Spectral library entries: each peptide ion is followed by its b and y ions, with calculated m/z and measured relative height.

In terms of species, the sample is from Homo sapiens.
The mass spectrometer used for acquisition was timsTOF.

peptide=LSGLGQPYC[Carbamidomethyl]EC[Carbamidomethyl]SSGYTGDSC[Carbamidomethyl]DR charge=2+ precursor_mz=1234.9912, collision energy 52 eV
537.209|80 y4+
556.309|15 b6+
709.257|15 y6+
810.305|100 y7+
816.425|44 b8+
1105.498|41 b10+

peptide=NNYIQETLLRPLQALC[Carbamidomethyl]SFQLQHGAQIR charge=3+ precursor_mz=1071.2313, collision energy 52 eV
229.093|53 b2+
288.203|100 y2+
392.156|56 b3+
416.262|88 y3+
525.794|81 y9++
642.844|86 y11++
681.379|52 y6+
809.438|19 y7+
922.522|74 y8+
1050.580|36 y9+
1062.068|50 y18++
1118.610|57 y19++
1225.676|65 y21++
1266.157|10 b21++

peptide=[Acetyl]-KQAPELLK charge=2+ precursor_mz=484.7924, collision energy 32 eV
260.197|68 y2+
299.171|80 b2+
373.281|47 y3+
596.304|69 b5+
670.413|100 y6+
709.388|53 b6+

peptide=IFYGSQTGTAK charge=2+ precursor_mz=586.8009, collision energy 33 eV
477.267|88 y5+
692.357|40 y7+
696.335|26 b6+
749.379|100 y8+
912.442|84 y9+
1059.510|22 y10+

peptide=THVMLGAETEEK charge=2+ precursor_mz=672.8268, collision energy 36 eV
239.114|100 b2+
338.182|55 b3+
405.198|61 y3+
469.223|38 b4+
506.246|78 y4+
582.307|54 b5+
635.288|66 y5+
706.325|59 y6+
710.365|50 b7+
763.347|50 y7+
839.408|83 b8+
876.431|35 y8+
1007.471|46 y9+
1069.498|40 b10+
1106.540|56 y10+
1198.541|72 b11+
1243.599|40 y11+

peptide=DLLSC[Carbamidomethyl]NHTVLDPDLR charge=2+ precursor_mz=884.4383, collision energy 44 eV
288.203|64 y2+
342.202|38 b3+
500.283|100 y4+
615.310|48 y5+
728.394|48 y6+
827.462|43 y7+
840.367|37 b7+
928.510|20 y8+
941.415|16 b8+
1065.569|43 y9+
1153.567|41 b10+
1268.594|39 b11+
1426.674|5 y12+

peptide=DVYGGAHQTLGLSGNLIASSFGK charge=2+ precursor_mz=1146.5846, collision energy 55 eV
525.267|36 y5+
596.304|55 y6+
700.305|100 b7+
709.388|57 y7+
1042.495|23 b10+
1080.568|41 y11+

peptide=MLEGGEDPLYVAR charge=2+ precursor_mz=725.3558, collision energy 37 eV
245.132|60 b2+
345.224|57 y3+
374.174|36 b3+
488.217|45 b5+
508.288|66 y4+
718.425|76 y6+
833.452|100 y7+
962.494|77 y8+
1076.537|62 y10+
1204.555|17 b11+
1205.580|61 y11+

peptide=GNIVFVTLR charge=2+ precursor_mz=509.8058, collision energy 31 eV
285.156|13 b3+
288.203|11 y2+
384.224|9 b4+
389.251|21 y3+
488.319|26 y4+
635.388|100 y5+
734.456|31 y6+
847.540|23 y7+

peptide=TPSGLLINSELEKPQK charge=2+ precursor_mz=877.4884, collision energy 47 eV
343.161|27 b4+
372.224|44 y3+
456.245|34 b5+
500.319|34 y4+
569.329|100 b6+
629.362|28 y5+
682.413|52 b7+
742.446|26 y6+
958.520|32 y8+
1012.531|16 b10+
1072.563|20 y9+
1185.647|17 y10+
1298.731|45 y11+

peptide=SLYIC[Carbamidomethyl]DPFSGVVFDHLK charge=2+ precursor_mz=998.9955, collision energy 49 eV
364.187|100 b3+
397.256|52 y3+
477.271|40 b4+
512.283|44 y4+
637.301|46 b5+
659.351|99 y5+
752.328|34 b6+
758.420|15 y6+
857.488|45 y7+
914.509|18 y8+
996.450|36 b8+
1001.541|46 y9+
1148.610|16 y10+
1245.663|43 y11+
1360.690|36 y12+

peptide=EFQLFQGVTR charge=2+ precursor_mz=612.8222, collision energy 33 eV
276.167|35 y2+
375.235|21 y3+
405.177|53 b3+
432.257|56 y4+
518.261|29 b4+
560.315|61 y5+
665.329|23 b5+
707.383|100 y6+
820.468|27 y7+
948.526|25 y8+